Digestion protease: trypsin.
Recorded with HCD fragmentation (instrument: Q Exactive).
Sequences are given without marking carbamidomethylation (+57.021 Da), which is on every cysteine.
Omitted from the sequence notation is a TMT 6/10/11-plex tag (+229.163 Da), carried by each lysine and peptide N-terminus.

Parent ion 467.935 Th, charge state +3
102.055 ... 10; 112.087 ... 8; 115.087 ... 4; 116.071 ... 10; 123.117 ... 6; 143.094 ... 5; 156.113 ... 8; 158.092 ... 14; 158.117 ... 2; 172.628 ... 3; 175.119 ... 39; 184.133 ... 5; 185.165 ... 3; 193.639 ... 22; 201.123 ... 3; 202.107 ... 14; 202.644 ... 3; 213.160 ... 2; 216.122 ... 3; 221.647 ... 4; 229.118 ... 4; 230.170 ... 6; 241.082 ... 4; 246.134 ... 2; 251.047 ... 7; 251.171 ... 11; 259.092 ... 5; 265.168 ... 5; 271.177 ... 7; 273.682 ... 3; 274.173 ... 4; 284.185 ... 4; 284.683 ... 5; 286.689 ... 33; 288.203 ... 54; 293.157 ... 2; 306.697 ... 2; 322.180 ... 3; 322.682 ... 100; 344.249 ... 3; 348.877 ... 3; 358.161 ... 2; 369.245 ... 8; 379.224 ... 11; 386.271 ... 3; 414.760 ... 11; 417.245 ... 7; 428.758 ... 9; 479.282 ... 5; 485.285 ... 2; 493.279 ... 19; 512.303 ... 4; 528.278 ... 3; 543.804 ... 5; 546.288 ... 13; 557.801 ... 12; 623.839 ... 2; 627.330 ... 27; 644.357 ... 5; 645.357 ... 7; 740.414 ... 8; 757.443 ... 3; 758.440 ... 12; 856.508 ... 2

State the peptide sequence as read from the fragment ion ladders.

Taking the precursor at m/z 467.935 with its charge of 3+, we get a neutral mass of 1400.783 Da.

y ions: C-terminus first, starting mass water plus a proton (19.018):
y1 175.119: +156.101 = R
y2 288.203: +113.084 = L/I
y3 417.245: +129.042 = E
y4 546.288: +129.043 = E
y5 645.357: +99.069 = V
y6 758.440: +113.083 = L/I
Gap between the last y ion and the whole peptide (MH+): 643.35 = an open gap

b series from the N-terminal end, starting value H+ (1.007):
b1 386.271: +385.264 = R with the terminal +229.16
b3 644.357: +258.086 = tentatively E + E
b4 757.443: +113.086 = L/I
b5 856.508: +99.065 = V

Reading, N- to C-terminus: R<gap 258.086>LVEELR (unresolved stretches are given as masses). Leu and Ile weigh the same, so both are written L.

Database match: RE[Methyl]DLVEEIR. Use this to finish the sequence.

- E[Methyl]D: calculated 258.085, observed 258.086
Calculated mass 1400.783 Da; observed 1400.783 Da.

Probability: 90%
Fragment matches: 322.682 is b3²⁺, 288.203 is y2, 175.119 is y1, 627.330 is b3-NH3, 193.639 is b1²⁺, 493.279 is b6²⁺, 158.092 is y1-NH3, 546.288 is y4, 557.801 is b7²⁺, 758.440 is y6, 379.224 is b4²⁺, 102.055 is immonium E, 428.758 is b5²⁺, 740.414 is b4-NH3, 112.087 is immonium R-NH3, 645.357 is y5, 271.177 is y2-NH3, 417.245 is y3, 230.170 is whole tag, 644.357 is b3, 259.092 is int(E[Methyl]D), 265.168 is b2²⁺, 241.082 is int(E[Methyl]D-H2O), 512.303 is b2-NH3, 229.118 is int(DL), 386.271 is b1, 757.443 is b4, 185.165 is int(LV-CO), 201.123 is int(DL-CO), 528.278 is y4-H2O, 213.160 is int(LV), 358.161 is int(VEE), 856.508 is b5